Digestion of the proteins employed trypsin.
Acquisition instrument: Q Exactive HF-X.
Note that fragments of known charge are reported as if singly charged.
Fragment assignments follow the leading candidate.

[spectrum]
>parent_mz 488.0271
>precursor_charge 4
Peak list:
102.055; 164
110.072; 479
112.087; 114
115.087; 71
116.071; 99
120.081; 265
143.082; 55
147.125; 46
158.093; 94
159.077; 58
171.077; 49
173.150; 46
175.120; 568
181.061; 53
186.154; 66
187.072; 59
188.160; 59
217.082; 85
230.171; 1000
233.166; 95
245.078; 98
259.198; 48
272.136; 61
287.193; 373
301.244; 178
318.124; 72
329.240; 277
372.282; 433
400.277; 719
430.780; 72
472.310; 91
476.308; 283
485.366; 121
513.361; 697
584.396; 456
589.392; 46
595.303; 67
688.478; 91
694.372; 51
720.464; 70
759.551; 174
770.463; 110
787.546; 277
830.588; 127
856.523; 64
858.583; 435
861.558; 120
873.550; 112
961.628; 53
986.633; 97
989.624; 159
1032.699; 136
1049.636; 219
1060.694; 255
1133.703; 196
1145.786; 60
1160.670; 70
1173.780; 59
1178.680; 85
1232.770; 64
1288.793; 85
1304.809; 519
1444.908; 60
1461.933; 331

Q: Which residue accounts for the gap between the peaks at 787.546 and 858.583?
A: The spacing comes out at 71.037. That corresponds to alanine (A), residue mass 71.037.

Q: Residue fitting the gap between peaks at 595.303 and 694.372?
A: The residue matching the gap of 99.069 is valine (V), residue mass 99.068.

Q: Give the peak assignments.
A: [(102.055, "immonium E"), (110.072, "immonium H"), (112.087, "immonium R-NH3"), (120.081, "immonium F"), (158.093, "y_1-NH3"), (175.120, "y_1"), (230.171, "intact tag"), (318.124, "y_2-NH3"), (595.303, "y_4"), (688.478, "b_2"), (694.372, "y_5"), (759.551, "a_3"), (787.546, "b_3"), (830.588, "a_4"), (858.583, "b_4"), (961.628, "a_5"), (989.624, "b_5")]

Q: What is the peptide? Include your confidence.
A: [+229.1629]-K[+229.1629]TVAMHEVFLC[+57.0215]R (99%)

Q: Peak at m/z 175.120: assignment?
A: For m/z 175.120, the assignment is y_1: the last residue (R), charge 1+.

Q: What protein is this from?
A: Sorting nexin-6 (SNX6, Q9UNH7), residues 139 to 150.

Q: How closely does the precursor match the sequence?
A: A theoretical m/z of 488.0271 puts the error at 0.0 ppm.